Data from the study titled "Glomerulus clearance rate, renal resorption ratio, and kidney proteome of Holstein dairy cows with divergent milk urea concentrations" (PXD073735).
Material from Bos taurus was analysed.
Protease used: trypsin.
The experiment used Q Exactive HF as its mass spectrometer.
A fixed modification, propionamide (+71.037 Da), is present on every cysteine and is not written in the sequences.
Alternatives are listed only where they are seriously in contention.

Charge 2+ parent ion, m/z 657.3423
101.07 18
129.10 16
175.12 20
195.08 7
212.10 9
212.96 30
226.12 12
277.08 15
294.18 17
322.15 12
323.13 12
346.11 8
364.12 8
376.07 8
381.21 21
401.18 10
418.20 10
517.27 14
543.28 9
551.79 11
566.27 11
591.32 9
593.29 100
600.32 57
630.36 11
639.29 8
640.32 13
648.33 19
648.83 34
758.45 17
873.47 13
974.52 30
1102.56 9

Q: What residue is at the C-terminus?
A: Arginine, written R.

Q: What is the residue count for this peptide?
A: 11 amino acid residues.

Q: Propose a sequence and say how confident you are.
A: NPQTDKLVNER
Reliability: high
Competing matches: nothing close

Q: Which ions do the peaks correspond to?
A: y1+ at 175.12, y3+ at 418.20, y4+ at 517.27, y5+ at 630.36, y6+ at 758.45, y7+ at 873.47, y8+ at 974.52, y9++ at 551.79, y10++ at 600.32, b2+ at 212.10, y3-NH3+ at 401.18, y9-NH3++ at 543.28, y10-H2O++ at 591.32, b2-NH3+ at 195.08, b3-H2O+ at 322.15, b3-NH3+ at 323.13, parent-H2O++ at 648.33, parent-NH3++ at 648.83, internal-PQ at 226.12, immonium Q at 101.07

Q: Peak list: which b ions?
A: b2.